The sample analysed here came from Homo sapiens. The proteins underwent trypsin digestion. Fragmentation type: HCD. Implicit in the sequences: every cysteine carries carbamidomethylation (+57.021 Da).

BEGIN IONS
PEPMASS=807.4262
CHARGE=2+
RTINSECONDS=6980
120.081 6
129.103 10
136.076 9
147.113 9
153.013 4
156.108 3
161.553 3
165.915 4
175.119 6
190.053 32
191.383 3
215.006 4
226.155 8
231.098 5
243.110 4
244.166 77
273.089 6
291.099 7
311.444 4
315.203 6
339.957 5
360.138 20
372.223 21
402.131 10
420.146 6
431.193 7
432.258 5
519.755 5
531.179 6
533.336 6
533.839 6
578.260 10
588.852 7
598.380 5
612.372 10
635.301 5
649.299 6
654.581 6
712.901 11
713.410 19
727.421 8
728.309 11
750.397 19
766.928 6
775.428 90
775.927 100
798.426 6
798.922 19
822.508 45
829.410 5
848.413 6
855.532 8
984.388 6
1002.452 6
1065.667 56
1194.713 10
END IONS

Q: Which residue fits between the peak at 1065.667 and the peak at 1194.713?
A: The difference is 129.046, which corresponds to glutamate (E), residue mass 129.043.

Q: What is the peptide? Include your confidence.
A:
1. [Acetyl]-M[Oxidation]TEEPIKEILGAPK (0.99)

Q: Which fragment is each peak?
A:
- y1-H2O+, 129.103
- y1+, 147.113
- b1+, 190.053
- y2-H2O+, 226.155
- y2+, 244.166
- b2-H2O+, 273.089
- b2+, 291.099
- y3+, 315.203
- int TEE, 360.138
- y4+, 372.223
- b3-H2O+, 402.131
- b3+, 420.146
- b4-H2O+, 531.179
- y10++, 533.336
- y10++ iso1, 533.839
- y11-H2O++, 588.852
- y13++, 712.901
- precursor-CH4SO++, 775.428
- precursor-CH4SO++ iso1, 775.927
- precursor-H2O++, 798.426
- precursor-NH3++, 798.922
- y8+, 855.532
- y10+, 1065.667
- y11+, 1194.713

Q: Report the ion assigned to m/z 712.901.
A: m/z 712.901 represents y13++, namely the last 13 residues (TEEPIKEILGAPK), charge 2+.

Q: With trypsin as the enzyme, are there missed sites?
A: The sequence shows 1: after K7.

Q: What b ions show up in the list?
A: b1, b2 and b3.